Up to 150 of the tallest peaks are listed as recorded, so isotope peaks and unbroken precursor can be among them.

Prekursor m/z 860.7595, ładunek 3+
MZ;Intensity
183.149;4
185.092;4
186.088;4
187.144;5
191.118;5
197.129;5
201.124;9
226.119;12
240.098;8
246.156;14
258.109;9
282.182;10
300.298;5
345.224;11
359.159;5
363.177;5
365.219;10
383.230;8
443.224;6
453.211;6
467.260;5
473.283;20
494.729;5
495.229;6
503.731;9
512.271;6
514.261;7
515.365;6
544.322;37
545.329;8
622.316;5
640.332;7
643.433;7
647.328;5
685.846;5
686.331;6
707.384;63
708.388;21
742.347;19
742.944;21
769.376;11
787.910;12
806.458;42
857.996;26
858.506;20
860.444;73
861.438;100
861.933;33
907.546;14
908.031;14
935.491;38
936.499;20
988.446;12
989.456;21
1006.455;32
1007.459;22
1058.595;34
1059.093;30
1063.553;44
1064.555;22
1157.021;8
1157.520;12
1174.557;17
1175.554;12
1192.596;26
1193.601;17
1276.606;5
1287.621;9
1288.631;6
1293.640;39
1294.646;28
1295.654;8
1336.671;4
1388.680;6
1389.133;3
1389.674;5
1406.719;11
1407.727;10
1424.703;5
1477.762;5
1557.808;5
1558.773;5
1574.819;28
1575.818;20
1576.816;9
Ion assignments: b2 = 186.088, int(EQ-H2O) = 240.098, y2 = 246.156, int(EQ) = 258.109, int(PAL) = 282.182, y3 = 345.224, int(TEQ) = 359.159, int(TPAL) = 383.230, b4 = 443.224, b9(2+) = 453.211, y4 = 473.283, b10-H2O(2+) = 494.729, b10(2+) = 503.731, int(PALTE) = 512.271, b5 = 514.261, y5 = 544.322, y5 isotope = 545.329, int(PALTEQ) = 640.332, y11(2+) = 647.328, b14-H2O(2+) = 685.846, b14-NH3(2+) = 686.331, y6 = 707.384, y6 isotope = 708.388, b8 = 742.347, y14(2+) = 787.910, y7 = 806.458, y8 = 935.491, y8 isotope = 936.499, b10-H2O = 988.446, b10 = 1006.455, b10 isotope = 1007.459, y9 = 1063.553, y9 isotope = 1064.555, b12 = 1174.557, b12 isotope = 1175.554, y10 = 1192.596, y10 isotope = 1193.601, y11-NH3 = 1276.606, b13 = 1287.621, b13 isotope = 1288.631, y11 = 1293.640, y11 isotope = 1294.646, y11 2nd isotope = 1295.654, b14 = 1388.680, b14 isotope = 1389.674, y12 = 1406.719, y12 isotope = 1407.727, y13 = 1477.762, y14-NH3 = 1557.808, y14 = 1574.819, y14 isotope = 1575.818, y14 2nd isotope = 1576.816
Leading candidate: NAKEAGGNYTPALTEQEVYAQVAR (99%)
Mods: none
Molecular formula: C111H174N32O39
Mass error: -1.9 ppm
Intensity explained: 61%
Cleavages seen: 18 of 23
Protein: Paired amphipathic helix protein Sin3a (Sin3a, Q60520)
Neutral mass: 2579.257 Da
Stretches of unproven order: N1-A2, K3-E4, G6-N8, A23-R24

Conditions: The biological source of the sample is Mus musculus. Recorded for this sample: material: nuclear extract; extract: GFP-trap immunoprecipitate. For digestion, trypsin was used. MS/MS on Q Exactive HF-X, fragmentation by HCD.